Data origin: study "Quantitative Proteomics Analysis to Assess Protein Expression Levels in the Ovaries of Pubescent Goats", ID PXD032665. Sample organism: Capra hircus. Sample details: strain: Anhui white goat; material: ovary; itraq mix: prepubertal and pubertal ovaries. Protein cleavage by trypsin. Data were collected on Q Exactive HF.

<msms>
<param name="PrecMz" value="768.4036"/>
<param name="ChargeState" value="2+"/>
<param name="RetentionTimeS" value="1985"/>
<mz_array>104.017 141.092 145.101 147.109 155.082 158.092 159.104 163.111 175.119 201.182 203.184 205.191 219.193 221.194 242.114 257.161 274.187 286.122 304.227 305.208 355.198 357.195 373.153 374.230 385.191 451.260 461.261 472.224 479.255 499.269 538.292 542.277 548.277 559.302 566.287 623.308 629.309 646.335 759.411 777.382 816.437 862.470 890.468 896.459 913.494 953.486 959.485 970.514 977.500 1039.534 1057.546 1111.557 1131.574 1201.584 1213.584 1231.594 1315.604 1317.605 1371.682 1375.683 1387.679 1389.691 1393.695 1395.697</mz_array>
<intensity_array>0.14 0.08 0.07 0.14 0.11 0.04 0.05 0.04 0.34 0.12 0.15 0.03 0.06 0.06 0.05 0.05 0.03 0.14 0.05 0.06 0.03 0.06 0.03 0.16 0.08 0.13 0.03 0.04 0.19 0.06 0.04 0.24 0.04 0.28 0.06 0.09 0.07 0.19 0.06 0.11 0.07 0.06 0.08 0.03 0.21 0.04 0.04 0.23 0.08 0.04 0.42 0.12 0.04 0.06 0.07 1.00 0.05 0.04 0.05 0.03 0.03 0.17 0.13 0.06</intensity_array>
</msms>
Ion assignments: 175.119 y1+ +R, 274.187 y2+ +V, 559.302 y5+ +PGM, 646.335 y6+ +S, 759.411 y7+ +L, 816.437 y8+ +G, 913.494 y9+ +P, 970.514 y10+ +G, 1057.546 y11+ +S, 479.255 b1+ +[+304.2054]-C[+71.0371], 566.287 b2+ +S, 623.308 b3+ +G, 777.382 b5+ +PG, 890.468 b6+ +L, 977.500 b7+ +S, 1131.574 b9+ +PG, 158.092 y1-NH3+, 257.161 y2-NH3+, 542.277 y5-NH3+, 629.309 y6-NH3+, 896.459 y9-NH3+, 953.486 y10-NH3+, 1039.534 y11-H2O+, 548.277 b2-H2O+, 959.485 b7-H2O+, 451.260 a1+, 538.292 a2+, 862.470 a6+, 155.082 int(GP), 242.114 int(SGP), 286.122 int(PGM), 355.198 int(PGLS), 373.153 int(SPGM), 385.191 int(PGMV)
Proposed sequence: [+304.2054]-C[+71.0371]SGPGLSPGMVR
Confidence in the match: 0.90
Mods: an iTRAQ 8-plex tag on the N-terminus and propionamide on C1 | Formula: C57[13C]7H110N19[15N]O19S2 | Calculated mass: 1534.7903 Da | Mass error: +1.5 ppm